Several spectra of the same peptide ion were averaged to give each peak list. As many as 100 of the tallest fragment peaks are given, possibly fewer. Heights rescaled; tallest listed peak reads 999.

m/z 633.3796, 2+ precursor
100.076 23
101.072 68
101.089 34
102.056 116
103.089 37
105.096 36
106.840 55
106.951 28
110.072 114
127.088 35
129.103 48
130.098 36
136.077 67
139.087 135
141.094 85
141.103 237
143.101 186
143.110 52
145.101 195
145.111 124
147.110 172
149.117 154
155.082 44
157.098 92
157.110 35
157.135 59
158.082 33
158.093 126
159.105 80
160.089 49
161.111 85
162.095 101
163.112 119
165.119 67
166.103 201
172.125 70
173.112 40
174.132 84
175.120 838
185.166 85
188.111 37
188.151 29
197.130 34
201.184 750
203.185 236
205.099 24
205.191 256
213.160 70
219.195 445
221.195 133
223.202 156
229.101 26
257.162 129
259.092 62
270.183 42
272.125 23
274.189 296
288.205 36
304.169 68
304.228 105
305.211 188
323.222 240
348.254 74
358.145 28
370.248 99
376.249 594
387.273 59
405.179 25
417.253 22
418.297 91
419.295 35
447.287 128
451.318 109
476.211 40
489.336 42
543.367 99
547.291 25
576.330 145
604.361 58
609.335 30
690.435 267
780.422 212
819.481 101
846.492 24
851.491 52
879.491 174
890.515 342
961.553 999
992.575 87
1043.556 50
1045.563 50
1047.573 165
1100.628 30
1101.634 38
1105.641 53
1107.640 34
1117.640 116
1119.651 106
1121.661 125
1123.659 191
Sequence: (+304.21)-AAEFGVLVR
Est. probability: 99%
Not ruled out: n/a
Chemical formula: C51[13C]7H96N15[15N]O15 | Calculated monoisotopic mass: 1264.7446 Da | Intensity explained: 35% | Source protein: Copper-exporting P-type ATPase (copA, Q59385) | Organism: Escherichia coli
Labelled peaks: 175.12 = y1 | 376.25 = b1 | 890.52 = y8 | 274.19 = y2 | 690.44 = y6 | 780.42 = b5 | 305.21 = whole tag | 879.49 = b6 | 576.33 = b3 | 257.16 = y2-NH3 | 447.29 = b2 | 158.09 = y1-NH3 | 102.06 = Imm-E | 819.48 = y7 | 543.37 = y5 | 370.25 = y3-NH3 | 992.58 = b7 | 348.25 = a1 | 304.17 = internal FGV | 387.27 = y3 | 851.49 = a6 | 270.18 = internal GVL | 419.30 = a2 | 157.11 = y1-H2O | 405.18 = internal AEFG | 417.25 = internal FGVL

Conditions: Sample from Escherichia coli. Precursor fragmentation: HCD.